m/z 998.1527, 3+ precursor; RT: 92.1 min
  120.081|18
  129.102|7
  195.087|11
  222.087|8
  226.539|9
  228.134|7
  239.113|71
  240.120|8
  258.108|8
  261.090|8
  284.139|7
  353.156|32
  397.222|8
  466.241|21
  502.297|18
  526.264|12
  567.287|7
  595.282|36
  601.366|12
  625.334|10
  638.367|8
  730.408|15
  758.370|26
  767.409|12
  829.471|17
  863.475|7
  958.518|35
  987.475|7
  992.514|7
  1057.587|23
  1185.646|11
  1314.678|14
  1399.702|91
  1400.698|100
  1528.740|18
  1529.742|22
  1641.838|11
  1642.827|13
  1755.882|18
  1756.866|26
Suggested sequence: MEEELKNLEESFAQEQVEVEVGGGALK (90%)
Modified residues: none
Chemical formula: C128H206N32O48S
Monoisotopic mass: 2991.4383 Da
Error: -0.7 ppm
Share of listed intensity explained: 25%
Neutral mass: 2991.436 Da
Order taken from the database: M1-E2, E3-L8, E9-Q14, G22-K27
Fragment assignments: 120.081 F immonium | 129.102 y1-H2O | 261.090 b2 | 502.297 y6 | 601.366 y7 | 730.408 y8 | 829.471 y9 | 958.518 y10 | 987.475 b8 | 1057.587 y11 | 1185.646 y12 | 1314.678 y13 | 1642.827 y16-H2O

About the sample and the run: Organism(s): Fervidobacterium pennivorans DSM 9078. Recorded for this sample: strain: DSM 9078; genome: CP003260. Proteolysis: trypsin. Instrument for these spectra: Orbitrap Exploris 480.